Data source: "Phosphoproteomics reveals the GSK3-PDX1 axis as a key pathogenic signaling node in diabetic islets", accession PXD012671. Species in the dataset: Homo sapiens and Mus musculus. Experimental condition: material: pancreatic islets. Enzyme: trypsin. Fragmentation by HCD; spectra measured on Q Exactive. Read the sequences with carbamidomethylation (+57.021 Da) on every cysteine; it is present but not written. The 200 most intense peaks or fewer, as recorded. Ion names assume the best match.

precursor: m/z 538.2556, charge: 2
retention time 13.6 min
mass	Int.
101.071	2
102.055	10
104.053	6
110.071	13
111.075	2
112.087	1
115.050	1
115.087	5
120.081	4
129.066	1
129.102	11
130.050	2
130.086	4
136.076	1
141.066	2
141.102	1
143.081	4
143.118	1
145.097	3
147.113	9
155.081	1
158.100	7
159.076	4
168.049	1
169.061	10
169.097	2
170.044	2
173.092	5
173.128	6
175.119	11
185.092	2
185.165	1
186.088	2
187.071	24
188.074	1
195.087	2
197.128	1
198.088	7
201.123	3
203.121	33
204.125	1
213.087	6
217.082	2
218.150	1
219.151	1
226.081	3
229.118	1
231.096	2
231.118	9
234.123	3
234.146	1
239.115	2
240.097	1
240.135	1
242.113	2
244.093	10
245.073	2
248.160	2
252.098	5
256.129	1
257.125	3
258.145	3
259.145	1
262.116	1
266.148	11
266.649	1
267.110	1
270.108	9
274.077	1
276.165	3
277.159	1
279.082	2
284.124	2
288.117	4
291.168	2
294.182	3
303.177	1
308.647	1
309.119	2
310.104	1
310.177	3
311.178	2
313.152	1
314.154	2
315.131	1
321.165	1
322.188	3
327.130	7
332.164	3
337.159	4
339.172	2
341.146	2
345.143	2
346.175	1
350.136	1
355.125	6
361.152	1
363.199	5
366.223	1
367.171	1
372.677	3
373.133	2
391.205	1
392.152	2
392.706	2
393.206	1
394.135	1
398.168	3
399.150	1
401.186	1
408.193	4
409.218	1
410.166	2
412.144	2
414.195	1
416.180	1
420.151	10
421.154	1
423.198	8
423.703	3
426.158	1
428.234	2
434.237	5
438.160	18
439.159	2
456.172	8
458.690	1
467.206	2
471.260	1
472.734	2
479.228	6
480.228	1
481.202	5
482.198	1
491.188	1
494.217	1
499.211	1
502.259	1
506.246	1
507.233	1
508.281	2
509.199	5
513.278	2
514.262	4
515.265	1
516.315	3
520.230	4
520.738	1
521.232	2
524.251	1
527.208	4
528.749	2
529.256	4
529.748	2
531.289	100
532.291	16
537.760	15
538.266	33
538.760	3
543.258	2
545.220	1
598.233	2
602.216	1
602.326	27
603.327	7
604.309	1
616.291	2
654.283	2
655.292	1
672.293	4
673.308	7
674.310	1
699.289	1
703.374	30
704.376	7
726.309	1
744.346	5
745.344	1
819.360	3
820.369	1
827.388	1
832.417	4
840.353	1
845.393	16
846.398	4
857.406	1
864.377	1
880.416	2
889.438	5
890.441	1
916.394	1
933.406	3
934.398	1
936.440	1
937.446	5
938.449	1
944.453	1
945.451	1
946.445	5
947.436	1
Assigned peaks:
* 102.055 = a1
* 112.087 = Imm-R-NH3
* 115.050 = int GG
* 141.102 = int AP-CO
* 145.097 = int TA-CO
* 155.081 = int TA-H2O
* 159.076 = a2
* 169.061 = b2-H2O
* 169.097 = int AP
* 173.092 = int TA
* 175.119 = y1
* 187.071 = b2
* 188.074 = b2 M+1
* 213.087 = int Q[Deamidated]T-H2O
* 226.081 = b3-H2O
* 231.096 = int Q[Deamidated]T
* 240.135 = int APA
* 244.093 = b3
* 256.129 = int PAS
* 266.148 = y5(2+)
* 266.649 = y5(2+) M+1
* 270.108 = int GQ[Deamidated]T-H2O
* 276.165 = y2
* 288.117 = int GQ[Deamidated]T
* 345.143 = a4
* 346.175 = y3-NH3
* 355.125 = b4-H2O
* 363.199 = y3
* 373.133 = b4
* 434.237 = y4
* 456.172 = b5-H2O
* 513.278 = y5-H2O
* 514.262 = y5-NH3
* 515.265 = y5-NH3 M+1
* 527.208 = b6-H2O
* 531.289 = y5
* 532.291 = y5 M+1
* 545.220 = b6
* 602.326 = y6
* 603.327 = y6 M+1
* 703.374 = y7
* 704.376 = y7 M+1
* 832.417 = y8
* 889.438 = y9
* 890.441 = y9 M+1
Putative peptide: EGGQ[Deamidated]TAPASTR, probability 99%
Formula: C42H70N14O19
Calculated mass: 1074.4942 Da
Matched intensity: 43%
Backbone bonds with an ion: 9 of 10